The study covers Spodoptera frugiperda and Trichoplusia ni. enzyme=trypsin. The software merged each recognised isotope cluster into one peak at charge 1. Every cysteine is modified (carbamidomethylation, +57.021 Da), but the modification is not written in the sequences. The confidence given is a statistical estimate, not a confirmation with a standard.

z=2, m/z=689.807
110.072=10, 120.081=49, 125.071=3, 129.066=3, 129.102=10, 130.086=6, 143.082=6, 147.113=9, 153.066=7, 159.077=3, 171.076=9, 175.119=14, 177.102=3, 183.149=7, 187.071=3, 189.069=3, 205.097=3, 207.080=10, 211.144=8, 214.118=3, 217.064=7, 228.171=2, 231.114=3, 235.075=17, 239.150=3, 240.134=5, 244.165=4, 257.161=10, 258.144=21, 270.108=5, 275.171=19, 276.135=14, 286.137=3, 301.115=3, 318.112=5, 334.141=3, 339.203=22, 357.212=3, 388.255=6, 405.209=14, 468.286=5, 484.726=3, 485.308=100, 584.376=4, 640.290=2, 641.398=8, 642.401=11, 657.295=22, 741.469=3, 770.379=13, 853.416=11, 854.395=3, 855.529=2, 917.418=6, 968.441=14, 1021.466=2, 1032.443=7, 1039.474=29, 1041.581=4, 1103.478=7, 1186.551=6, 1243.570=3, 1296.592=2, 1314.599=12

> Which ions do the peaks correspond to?
175.12  y1+
405.21  y3+
657.30  y5+
770.38  y6+
917.42  y7+
1032.44  y8+
1103.48  y9+
129.07  b2+
276.14  b3+
853.42  y7-CH4SO+
968.44  y8-CH4SO+
1186.55  y10-CH4SO+
1243.57  y11-CH4SO+
334.14  int FAD
110.07  immonium H
120.08  immonium F

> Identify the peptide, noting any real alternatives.
AGFADM[+15.9949]LHDTER
Confidence: 99%

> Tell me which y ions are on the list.
y1, y3, y5, y6, y7, y8 and y9.

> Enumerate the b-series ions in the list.
b2 and b3.